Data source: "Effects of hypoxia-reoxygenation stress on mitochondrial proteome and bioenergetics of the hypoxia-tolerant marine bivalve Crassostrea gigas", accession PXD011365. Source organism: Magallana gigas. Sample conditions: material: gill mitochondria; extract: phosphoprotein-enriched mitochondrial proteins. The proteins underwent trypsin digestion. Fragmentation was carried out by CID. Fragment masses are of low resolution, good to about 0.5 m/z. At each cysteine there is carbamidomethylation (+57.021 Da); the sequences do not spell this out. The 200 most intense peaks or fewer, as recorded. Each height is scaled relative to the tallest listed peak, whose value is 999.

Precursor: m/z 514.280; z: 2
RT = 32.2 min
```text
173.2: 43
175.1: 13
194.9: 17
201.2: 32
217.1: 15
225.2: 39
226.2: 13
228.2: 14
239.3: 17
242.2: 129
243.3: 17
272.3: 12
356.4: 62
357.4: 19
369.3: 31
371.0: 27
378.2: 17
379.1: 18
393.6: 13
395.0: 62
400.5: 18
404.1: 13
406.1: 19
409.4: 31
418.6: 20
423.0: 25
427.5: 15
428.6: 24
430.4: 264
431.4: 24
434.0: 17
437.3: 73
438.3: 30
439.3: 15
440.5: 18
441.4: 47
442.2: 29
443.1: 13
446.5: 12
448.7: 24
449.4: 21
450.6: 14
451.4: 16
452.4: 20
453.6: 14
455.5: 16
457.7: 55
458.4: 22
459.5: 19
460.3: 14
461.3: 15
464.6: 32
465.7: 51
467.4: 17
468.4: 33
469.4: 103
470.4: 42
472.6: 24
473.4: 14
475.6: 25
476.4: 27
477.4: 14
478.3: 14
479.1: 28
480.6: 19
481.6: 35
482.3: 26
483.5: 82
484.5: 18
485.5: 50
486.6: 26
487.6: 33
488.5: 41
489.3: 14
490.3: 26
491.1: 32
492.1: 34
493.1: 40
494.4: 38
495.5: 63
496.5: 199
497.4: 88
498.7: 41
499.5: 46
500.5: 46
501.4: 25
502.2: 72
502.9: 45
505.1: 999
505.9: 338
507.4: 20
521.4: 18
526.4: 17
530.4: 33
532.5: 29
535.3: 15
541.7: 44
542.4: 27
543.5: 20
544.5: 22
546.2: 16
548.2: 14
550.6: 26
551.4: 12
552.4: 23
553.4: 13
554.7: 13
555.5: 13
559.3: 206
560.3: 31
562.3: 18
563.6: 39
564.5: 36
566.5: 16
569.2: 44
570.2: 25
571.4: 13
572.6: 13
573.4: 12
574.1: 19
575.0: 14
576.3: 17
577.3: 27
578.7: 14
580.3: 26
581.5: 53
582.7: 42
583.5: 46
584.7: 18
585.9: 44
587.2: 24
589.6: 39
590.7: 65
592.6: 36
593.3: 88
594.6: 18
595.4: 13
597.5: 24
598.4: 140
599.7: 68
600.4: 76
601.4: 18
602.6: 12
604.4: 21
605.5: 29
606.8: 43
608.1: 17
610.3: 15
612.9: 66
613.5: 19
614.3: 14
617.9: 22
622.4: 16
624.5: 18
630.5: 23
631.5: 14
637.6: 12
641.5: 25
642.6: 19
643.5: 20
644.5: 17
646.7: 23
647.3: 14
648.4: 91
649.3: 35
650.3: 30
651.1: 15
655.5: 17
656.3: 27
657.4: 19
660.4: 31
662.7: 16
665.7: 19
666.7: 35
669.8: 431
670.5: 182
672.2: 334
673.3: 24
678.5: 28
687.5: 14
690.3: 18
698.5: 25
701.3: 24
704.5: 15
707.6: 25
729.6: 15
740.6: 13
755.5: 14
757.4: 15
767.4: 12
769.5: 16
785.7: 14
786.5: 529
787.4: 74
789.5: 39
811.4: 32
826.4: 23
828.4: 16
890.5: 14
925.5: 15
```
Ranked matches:
- IQNLEPSAR [almost certain, 99%]
Modified residues: none | Calculated monoisotopic mass: 1026.5458 Da | Intensity explained: 30% | Bonds covered: 4 of 8
Annotation: 225.2 b2-NH3; 242.2 b2; 356.4 b3; 357.4 b3 M+1; 430.4 y4; 431.4 y4 M+1; 469.4 b4; 470.4 b4 M+1; 505.1 precursor-H2O(2+); 559.3 y5; 560.3 y5 M+1; 580.3 b5-H2O; 598.4 b5; 786.5 y7; 787.4 y7 M+1